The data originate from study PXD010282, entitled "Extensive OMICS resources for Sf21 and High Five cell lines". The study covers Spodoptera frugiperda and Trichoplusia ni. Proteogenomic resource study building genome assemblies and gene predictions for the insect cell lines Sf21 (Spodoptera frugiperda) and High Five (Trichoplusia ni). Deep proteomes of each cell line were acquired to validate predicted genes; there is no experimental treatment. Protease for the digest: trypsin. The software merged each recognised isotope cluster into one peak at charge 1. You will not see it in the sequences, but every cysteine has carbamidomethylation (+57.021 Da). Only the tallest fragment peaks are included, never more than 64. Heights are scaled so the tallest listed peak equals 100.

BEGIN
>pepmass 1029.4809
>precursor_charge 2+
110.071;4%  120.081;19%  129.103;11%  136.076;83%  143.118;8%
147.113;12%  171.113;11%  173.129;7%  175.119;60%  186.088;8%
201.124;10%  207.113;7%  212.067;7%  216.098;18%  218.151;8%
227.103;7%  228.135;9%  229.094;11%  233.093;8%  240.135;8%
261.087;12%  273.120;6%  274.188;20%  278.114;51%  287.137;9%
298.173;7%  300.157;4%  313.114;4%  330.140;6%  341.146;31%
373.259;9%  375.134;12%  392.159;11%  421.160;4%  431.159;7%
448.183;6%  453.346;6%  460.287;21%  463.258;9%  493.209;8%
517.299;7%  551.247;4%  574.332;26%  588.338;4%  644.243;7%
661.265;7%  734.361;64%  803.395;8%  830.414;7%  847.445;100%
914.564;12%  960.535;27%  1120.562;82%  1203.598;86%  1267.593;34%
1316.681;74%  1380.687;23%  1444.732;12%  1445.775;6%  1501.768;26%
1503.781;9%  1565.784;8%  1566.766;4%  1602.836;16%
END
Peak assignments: 175.12 y_1 +R | 274.19 y_2 +V | 373.26 y_3 +V | 460.29 y_4 +S | 574.33 y_5 +N | 734.36 y_6 +C | 847.45 y_7 +L | 960.54 y_8 +I | 1120.56 y_9 +C | 1267.59 y_10 +M[Oxidation] | 1380.69 y_11 +L | 1565.78 y_13 +GQ | 278.11 b_2 +YN | 392.16 b_3 +N | 493.21 b_4 +T | 830.41 y_7-NH3 | 1203.60 y_10-CH4SO | 1316.68 y_11-CH4SO | 1501.77 y_13-CH4SO | 261.09 b_2-NH3 | 375.13 b_3-NH3 | 661.27 b_6-NH3 | 186.09 GQ internal | 216.10 NT internal | 229.09 NN internal | 273.12 NTG internal | 287.14 TGQ internal | 330.14 NNT internal | 421.16 LM[Oxidation]C internal | 136.08 immonium Y
Hits:
* YNNTGQLM[Oxidation]CILCNSVVR (99%)
Modifications: oxidation on M8 | Chemical formula: C84H140N26O28S3 | Calculated monoisotopic mass: 2056.9493 Da | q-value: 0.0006 | From protein: Zinc finger protein 830 (LOC118281670, A0A2H1WP75) | Protein's organism: Spodoptera frugiperda